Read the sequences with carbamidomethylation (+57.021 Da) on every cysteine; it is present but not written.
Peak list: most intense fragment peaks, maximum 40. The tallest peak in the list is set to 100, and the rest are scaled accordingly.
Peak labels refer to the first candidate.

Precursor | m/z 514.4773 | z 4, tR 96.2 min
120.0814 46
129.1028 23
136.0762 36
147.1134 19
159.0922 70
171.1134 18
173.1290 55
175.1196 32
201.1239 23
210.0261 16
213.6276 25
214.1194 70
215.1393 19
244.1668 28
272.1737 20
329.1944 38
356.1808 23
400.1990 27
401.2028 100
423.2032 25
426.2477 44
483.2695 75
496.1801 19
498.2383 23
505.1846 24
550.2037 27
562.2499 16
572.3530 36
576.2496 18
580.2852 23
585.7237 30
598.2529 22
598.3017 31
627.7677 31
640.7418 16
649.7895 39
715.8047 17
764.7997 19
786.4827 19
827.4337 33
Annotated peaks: 175.12 is y_1 +R, 272.17 is y_2 +P, 329.19 is y_3 +G, 426.25 is y_4 +P, 213.63 is y_4^2, 483.27 is y_5 +G, 550.20 is y_11^2, 585.72 is y_12^2 +A, 640.74 is y_13-H2O^2, 498.24 is b_5-H2O, 171.11 is a_2
Top candidate: TPMSVLQQAGGSMMDGPGPR and a calcium ion in place of two protons (+37.947 Da), position not fixed by the fragments (prob. 0.40); or none of these (prob. 0.60)
Precursor neutral mass: 2053.880 Da

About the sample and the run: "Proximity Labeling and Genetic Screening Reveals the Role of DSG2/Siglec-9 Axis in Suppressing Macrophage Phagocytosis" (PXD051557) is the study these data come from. Organism: Homo sapiens. Sample details: strain: A375 melanoma cell line; material: cells; extract: streptavidin enrichment of biotinylated proteins. Cleavage enzyme: trypsin. Mass spectrometer Q Exactive, fragmentation HCD.